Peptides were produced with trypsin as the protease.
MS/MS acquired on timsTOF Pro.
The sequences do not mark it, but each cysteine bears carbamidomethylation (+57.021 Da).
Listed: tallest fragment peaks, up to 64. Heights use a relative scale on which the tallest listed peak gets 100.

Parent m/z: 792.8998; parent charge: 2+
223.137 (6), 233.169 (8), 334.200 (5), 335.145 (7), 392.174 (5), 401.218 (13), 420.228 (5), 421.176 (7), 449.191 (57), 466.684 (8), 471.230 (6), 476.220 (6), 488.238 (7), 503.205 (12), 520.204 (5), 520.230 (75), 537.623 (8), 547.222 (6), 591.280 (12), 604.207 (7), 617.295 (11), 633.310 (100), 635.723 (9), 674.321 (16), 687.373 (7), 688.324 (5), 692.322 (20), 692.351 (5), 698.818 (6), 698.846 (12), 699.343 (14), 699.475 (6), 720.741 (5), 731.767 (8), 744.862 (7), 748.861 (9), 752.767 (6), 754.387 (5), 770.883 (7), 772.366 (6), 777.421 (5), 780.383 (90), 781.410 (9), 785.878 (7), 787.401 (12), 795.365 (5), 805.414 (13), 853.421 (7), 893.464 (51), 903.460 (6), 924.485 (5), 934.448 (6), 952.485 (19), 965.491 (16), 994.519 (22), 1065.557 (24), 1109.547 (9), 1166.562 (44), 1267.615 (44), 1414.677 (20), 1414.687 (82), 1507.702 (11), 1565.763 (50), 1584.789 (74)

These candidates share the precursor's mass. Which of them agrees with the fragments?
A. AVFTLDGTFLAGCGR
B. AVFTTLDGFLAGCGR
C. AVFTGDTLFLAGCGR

Option C: AVFTGDTLFLAGCGR. Match counts for b and y ions: 11 for A, 11 for B and 16 for C.

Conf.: 99%
Peak identities:
392.174,y3+
401.218,b4-H2O+
449.191,y4+
503.205,y5-NH3+
520.230,y5+
591.280,b6+
633.310,y6+
674.321,b7-H2O+
692.322,b7+
698.846,y13-H2O++
699.343,y13-NH3++
748.861,y14-NH3++
780.383,y7+
787.401,b8-H2O+
805.414,b8+
893.464,y8+
924.485,a9+
952.485,b9+
994.519,y9+
1065.557,b10+
1109.547,y10+
1166.562,y11+
1267.615,y12+
1414.677,y13+
1584.789,prec+